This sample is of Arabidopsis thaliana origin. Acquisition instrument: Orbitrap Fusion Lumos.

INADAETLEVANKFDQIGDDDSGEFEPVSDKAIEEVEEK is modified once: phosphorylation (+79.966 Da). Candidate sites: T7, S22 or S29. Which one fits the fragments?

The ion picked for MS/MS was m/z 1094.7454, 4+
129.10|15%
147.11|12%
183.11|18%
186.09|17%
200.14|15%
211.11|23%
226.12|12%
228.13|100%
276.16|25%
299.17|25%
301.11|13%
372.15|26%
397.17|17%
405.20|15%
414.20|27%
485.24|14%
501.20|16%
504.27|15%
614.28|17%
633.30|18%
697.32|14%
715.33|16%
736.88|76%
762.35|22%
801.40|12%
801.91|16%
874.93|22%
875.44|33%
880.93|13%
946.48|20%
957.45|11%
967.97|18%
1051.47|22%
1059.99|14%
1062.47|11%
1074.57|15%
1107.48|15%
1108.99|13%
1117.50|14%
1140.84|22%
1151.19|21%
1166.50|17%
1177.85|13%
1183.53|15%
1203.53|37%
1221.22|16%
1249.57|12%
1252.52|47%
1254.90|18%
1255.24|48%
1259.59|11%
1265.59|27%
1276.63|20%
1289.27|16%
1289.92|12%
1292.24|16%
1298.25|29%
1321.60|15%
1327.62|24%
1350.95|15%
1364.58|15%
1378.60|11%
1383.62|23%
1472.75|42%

The peptide is INADAETLEVANKFDQIGDDDS(ph)GEFEPVSDKAIEEVEEK; the site is S22. There is a fit between y13^2 at 736.88, y15^2 at 874.93 and y13 at 1472.75 and S22, and none between y13^2 at 736.88, y15^2 at 874.93 and y13 at 1472.75 and S29. Looking at y18^2 at 1051.47, y20^2 at 1166.50 and y22^2 at 1252.52, the match is with S22, not with T7.

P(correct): 99%
Fragment assignments:
- 147.11: y1
- 276.16: y2
- 405.20: y3
- 504.27: y4
- 633.30: y5
- 762.35: y6
- 875.44: y7
- 946.48: y8
- 1074.57: y9
- 1276.63: y11
- 1472.75: y13
- 736.88: y13^2
- 801.40: y14^2
- 874.93: y15^2
- 967.97: y17^2
- 1051.47: y18^2
- 1108.99: y19^2
- 1166.50: y20^2
- 1252.52: y22^2
- 1107.48: y29^3
- 1183.53: y31^3
- 1221.22: y32^3
- 1254.90: y33^3
- 1321.60: y35^3
- 1383.62: y37^3
- 228.13: b2
- 299.17: b3
- 414.20: b4
- 485.24: b5
- 614.28: b6
- 715.33: b7
- 957.45: b9
- 129.10: y1-H2O
- 1259.59: y11-NH3
- 1059.99: y19-H3PO4^2
- 1117.50: y20-H3PO4^2
- 1203.53: y22-H3PO4^2
- 1364.58: y24-NH3^2
- 211.11: b2-NH3
- 397.17: b4-NH3
- 697.32: b7-H2O
- 200.14: a2
- 186.09: NA internal
- 301.11: NAD internal
- 372.15: NADA internal
- 801.91: y14^2 13C
- 1255.24: y33^3 13C